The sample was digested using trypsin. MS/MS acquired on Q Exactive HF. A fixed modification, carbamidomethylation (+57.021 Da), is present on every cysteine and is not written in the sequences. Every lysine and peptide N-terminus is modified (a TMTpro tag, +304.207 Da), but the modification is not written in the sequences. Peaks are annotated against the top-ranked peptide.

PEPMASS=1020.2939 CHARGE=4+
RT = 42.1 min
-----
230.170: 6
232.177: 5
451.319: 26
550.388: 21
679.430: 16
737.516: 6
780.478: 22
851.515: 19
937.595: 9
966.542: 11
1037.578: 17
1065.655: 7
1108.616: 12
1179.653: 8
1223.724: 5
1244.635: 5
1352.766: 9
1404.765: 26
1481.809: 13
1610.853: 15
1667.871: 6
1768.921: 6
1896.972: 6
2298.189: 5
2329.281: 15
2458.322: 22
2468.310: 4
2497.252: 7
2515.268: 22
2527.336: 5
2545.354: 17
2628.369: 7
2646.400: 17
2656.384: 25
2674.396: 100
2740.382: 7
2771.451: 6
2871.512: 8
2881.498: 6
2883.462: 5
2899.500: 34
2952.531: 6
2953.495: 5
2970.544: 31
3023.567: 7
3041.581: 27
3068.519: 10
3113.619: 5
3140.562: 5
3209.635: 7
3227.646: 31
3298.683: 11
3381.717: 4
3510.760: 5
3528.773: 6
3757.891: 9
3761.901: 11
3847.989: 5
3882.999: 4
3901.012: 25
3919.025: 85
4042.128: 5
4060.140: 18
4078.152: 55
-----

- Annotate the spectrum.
  y1 451.319, y2 550.388, y3 679.430, b1 737.516, y4 780.478, y5 851.515, b3 937.595, y6 966.542, y7 1037.578, b5 1065.655, y8 1108.616, y9 1179.653, b7 1223.724, b8 1352.766, y11 1404.765, b9 1481.809, b10 1610.853, b11 1667.871, b12 1768.921, b13 1896.972, b14 2329.281, b15 2458.322, y18 2468.310, b16-H2O 2527.336, b16 2545.354, a17 2646.400, b17-H2O 2656.384, b17 2674.396, b18 2771.451, a19 2871.512, b19-H2O 2881.498, b19 2899.500, b20-H2O 2952.531, b20-NH3 2953.495, b20 2970.544, b21-H2O 3023.567, b21 3041.581, b23-H2O 3209.635, b23 3227.646, b24 3298.683, b25-H2O 3381.717, b26-H2O 3510.760, b26 3528.773, precursor 4078.152

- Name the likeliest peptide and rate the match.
  KAEGAGTEEEGTQKESEPQAAADATEVK - secure

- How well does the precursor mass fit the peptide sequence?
  The calculated m/z equals 1020.2947; accordingly, the error equals -0.8 ppm.